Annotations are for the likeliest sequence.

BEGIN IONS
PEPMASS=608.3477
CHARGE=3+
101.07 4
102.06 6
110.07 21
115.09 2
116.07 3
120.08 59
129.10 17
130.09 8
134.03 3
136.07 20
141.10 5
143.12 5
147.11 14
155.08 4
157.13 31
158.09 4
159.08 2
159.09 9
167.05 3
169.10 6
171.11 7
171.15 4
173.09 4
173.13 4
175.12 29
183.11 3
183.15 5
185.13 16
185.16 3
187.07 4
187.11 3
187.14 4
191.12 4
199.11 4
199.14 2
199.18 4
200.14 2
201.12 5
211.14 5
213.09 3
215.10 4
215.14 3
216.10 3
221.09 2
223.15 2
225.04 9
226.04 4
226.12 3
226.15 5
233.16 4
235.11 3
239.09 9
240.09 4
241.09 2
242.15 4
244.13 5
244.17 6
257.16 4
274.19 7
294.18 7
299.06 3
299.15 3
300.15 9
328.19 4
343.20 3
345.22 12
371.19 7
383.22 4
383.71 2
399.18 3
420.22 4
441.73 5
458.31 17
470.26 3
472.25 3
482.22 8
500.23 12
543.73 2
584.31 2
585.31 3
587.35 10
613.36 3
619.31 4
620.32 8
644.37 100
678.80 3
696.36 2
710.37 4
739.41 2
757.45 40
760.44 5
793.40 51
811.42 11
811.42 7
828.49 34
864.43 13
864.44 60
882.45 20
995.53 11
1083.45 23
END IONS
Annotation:
175.12 → y1
274.19 → y2
345.22 → y3
458.31 → y4
587.35 → y5
294.18 → y5++
644.37 → y6
757.45 → y7
828.49 → y8
169.10 → b2
399.18 → b4
500.23 → b5
710.37 → b7
811.42 → b8
882.45 → b9
995.53 → b10
158.09 → y1-NH3
257.16 → y2-NH3
328.19 → y3-NH3
482.22 → b5-H2O
793.40 → b8-H2O
864.44 → b9-H2O
141.10 → a2
242.15 → a3
371.19 → a4
143.12 → int. LG-CO
155.08 → int. AT-H2O
157.13 → int. AL-CO
171.11 → int. LG
173.09 → int. AT
183.15 → int. PL-CO
185.13 → int. AL
187.07 → int. GE
187.14 → int. LT-CO
199.11 → int. TP
211.14 → int. PL
215.14 → int. LT
300.15 → int. LGE
102.06 → E immonium
Rank 1: PATETPLTALALGELAVR (confidence 99%)
Mods: none; Formula: C81H139N21O26; Calculated mass: 1822.0200 Da; Mass error: +0.7 ppm; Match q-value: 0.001; Order not fixed by the main ion series: P1-A2, T3-E4, P6-L7

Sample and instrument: Protease for the digest: trypsin. The peptides were measured on Q Exactive. Fragment m/z values are singly charged equivalents where a charge could be assigned, and as recorded otherwise.